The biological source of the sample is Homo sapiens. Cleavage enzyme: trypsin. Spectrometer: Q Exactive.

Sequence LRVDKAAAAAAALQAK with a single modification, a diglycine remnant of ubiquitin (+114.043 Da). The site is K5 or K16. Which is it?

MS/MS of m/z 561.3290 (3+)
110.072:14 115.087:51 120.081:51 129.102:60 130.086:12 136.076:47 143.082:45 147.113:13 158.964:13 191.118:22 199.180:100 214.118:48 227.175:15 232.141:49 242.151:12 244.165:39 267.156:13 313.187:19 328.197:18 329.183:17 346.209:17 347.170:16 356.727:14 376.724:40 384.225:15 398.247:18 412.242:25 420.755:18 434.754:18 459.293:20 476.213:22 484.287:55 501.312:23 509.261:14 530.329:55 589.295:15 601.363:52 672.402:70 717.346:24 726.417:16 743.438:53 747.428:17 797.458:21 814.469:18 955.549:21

y5 at 530.329, y7 at 672.402 and y8 at 743.438: consistent with K5, not with K16. Site: K5. Peptide: LRVDK[+114.0429]AAAAAAALQAK.

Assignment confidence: very high
Peak annotations: y1-H2O at 129.102, y1-NH3 at 130.086, y1 at 147.113, internal AAA at 214.118, internal ALQ at 313.187, y7-NH3++ at 328.197, y3-NH3 at 329.183, y3 at 346.209, internal AALQ at 384.225, b7++ at 434.754, y4 at 459.293, b4 at 484.287, y5 at 530.329, y6 at 601.363, y7 at 672.402, b5 at 726.417, y8 at 743.438, b6 at 797.458, y9 at 814.469